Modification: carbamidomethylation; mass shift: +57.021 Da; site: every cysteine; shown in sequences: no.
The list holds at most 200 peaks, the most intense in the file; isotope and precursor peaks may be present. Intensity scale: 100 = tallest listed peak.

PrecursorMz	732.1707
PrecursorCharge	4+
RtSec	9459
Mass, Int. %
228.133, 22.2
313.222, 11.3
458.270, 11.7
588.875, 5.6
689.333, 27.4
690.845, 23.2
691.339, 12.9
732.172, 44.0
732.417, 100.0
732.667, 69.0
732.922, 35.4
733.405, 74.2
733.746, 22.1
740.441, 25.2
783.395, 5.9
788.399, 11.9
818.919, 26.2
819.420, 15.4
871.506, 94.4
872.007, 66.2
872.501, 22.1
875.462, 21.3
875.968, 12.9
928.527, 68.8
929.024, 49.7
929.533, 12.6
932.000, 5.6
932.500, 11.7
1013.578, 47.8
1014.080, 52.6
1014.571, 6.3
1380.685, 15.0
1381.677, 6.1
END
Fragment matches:
228.133	internal VQ
458.270	b4
588.875	b11++
689.333	y5
690.845	y11++
732.172	parent++++
732.417	parent++++ M+1
732.667	parent++++ M+2
732.922	parent++++ M+3
740.441	b7
783.395	y13++
788.399	y6
818.919	y14++
819.420	y14++ M+1
875.462	y15++
875.968	y15++ M+1
932.000	y16++
932.500	y16++ M+1
1380.685	y11
1381.677	y11 M+1
Rank 1: STRLPGKPLLLIAGKPMVQHVWEQAR
P(correct): 0.90
Modifications: none | Elemental formula: C133H221N39O33S | Explained intensity: 48% | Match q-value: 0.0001 | Protein: 3-deoxy-manno-octulosonate cytidylyltransferase (kdsB, Q88LM7) | Residues: 15-40 | Organism: Pseudomonas putida

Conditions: The biological source of the sample is Pseudomonas putida KT2440. Sample details: strain: PaW85 (KT2440 isogenic); material: whole cells; genotype: wild type; medium: M9 glucose + casamino acids; time: mid-log phase. The peptides come from proteins digested with trypsin. MS instrument: LTQ Orbitrap XL.